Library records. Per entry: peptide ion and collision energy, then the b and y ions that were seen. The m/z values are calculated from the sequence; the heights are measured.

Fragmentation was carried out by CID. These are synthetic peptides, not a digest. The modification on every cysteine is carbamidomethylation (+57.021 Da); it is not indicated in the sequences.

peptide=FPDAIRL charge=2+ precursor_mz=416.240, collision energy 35
245.128(11) = b2
288.203(2) = y2
342.706(100) = y6^2
350.692(4) = b6^2
360.155(11) = b3
401.287(6) = y3
431.193(2) = b4
472.324(7) = y4
587.351(43) = y5
684.404(14) = y6

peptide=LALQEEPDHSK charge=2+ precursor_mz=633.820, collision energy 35
185.128(6) = b2
234.145(8) = y2
292.145(4) = y5^2
298.213(8) = b3
371.204(15) = y3
426.271(12) = b4
485.217(23) = y8^2
486.231(6) = y4
517.251(4) = b9^2
541.759(100) = y9^2
555.314(21) = b5
560.767(8) = b10^2
577.278(23) = y10^2
583.283(54) = y5
684.356(17) = b6
712.326(29) = y6
781.409(2) = b7
841.369(58) = y7
896.436(6) = b8
969.427(29) = y8
1033.495(17) = b9
1082.511(15) = y9
1120.527(8) = b10

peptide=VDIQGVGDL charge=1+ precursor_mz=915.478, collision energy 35
304.150(2) = y3
328.187(4) = b3
403.219(2) = y4
456.245(22) = b4
460.240(27) = y5
513.267(34) = b5
588.299(29) = y6
612.335(100) = b6
669.357(26) = b7
701.383(24) = y7
784.384(86) = b8